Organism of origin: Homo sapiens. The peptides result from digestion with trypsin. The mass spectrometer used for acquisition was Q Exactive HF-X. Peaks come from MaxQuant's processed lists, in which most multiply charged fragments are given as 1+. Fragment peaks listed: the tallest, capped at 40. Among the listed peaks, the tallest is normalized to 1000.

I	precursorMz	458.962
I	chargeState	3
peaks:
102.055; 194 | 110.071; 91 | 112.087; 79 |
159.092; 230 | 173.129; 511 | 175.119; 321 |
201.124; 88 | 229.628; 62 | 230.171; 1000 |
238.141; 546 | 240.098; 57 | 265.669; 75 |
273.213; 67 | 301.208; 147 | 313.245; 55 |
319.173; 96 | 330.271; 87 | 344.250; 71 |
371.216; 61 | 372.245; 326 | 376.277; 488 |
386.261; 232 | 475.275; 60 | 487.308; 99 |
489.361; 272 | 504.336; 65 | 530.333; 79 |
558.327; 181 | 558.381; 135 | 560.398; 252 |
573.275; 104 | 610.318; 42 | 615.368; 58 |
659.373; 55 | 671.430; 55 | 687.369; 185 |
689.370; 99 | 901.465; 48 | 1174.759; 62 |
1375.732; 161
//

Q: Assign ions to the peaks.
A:
mz,ion
102.055,imm(E)
173.129,a2
201.124,b2
230.171,cleaved tag
376.277,y1
489.361,y2
558.381,b3
560.398,y3
615.368,internal K[TMT6plex]EQ
671.430,y4-NH3
1174.759,y6

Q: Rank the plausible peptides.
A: SLK[TMT6plex]EQAIK[TMT6plex] (confidence 99%)

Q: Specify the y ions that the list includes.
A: y1, y2, y3 and y6.

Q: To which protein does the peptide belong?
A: Desmoplakin (DSP, P15924), residues 1604 to 1611.

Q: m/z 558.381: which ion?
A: The peak at m/z 558.381 is assigned to b3, which represents the first 3 residues (SLK), charge 1+.